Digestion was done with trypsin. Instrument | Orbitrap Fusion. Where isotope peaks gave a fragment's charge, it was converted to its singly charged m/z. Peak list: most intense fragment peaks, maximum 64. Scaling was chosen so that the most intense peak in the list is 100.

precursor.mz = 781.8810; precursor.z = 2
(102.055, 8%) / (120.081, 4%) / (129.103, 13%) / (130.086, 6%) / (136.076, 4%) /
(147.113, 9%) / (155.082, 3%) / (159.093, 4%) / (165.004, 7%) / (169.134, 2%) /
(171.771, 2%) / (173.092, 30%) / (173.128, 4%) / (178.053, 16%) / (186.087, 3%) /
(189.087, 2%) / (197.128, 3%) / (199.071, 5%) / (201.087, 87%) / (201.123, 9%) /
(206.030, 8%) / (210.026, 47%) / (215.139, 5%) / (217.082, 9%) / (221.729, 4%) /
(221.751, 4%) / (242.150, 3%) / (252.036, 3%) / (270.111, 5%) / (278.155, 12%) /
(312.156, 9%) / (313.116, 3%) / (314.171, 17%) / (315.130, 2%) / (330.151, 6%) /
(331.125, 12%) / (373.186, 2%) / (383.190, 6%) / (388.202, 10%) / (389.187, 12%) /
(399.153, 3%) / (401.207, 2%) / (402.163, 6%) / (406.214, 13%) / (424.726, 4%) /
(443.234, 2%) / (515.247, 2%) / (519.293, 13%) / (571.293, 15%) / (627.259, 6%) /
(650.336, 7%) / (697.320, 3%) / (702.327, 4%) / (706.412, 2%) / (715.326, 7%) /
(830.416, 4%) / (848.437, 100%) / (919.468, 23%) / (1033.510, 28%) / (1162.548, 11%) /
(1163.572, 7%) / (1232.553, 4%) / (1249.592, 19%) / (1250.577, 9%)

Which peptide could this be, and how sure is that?
* AELSENAPTMLQMK 99%

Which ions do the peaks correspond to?
147.113 = y1+; 278.155 = y2+; 406.214 = y3+; 519.293 = y4+; 650.336 = y5+; 848.437 = y7+; 424.726 = y7++; 919.468 = y8+; 1033.510 = y9+; 1162.548 = y10+; 1249.592 = y11+; 201.087 = b2+; 314.171 = b3+; 401.207 = b4+; 715.326 = b7+; 129.103 = y1-H2O+; 130.086 = y1-NH3+; 388.202 = y3-H2O+; 389.187 = y3-NH3+; 830.416 = y7-H2O+; 1232.553 = y11-NH3+; 383.190 = b4-H2O+; 627.259 = b6-NH3+; 697.320 = b7-H2O+; 173.092 = a2+; 173.128 = LS-CO internal; 186.087 = NA internal; 189.087 = SE-CO internal; 199.071 = SE-H2O internal; 201.123 = LS internal; 217.082 = SE internal; 242.150 = LQ internal; 313.116 = SEN-H2O internal; 315.130 = ENA internal; 331.125 = SEN internal; 402.163 = SENA internal; 443.234 = PTML internal; 571.293 = PTMLQ internal; 702.327 = PTMLQM internal; 102.055 = immonium E

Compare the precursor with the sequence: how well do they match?
The m/z should be 781.8813 in theory, so the error is -0.4 ppm.

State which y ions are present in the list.
y1, y2, y3, y4, y5, y7, y8, y9, y10 and y11.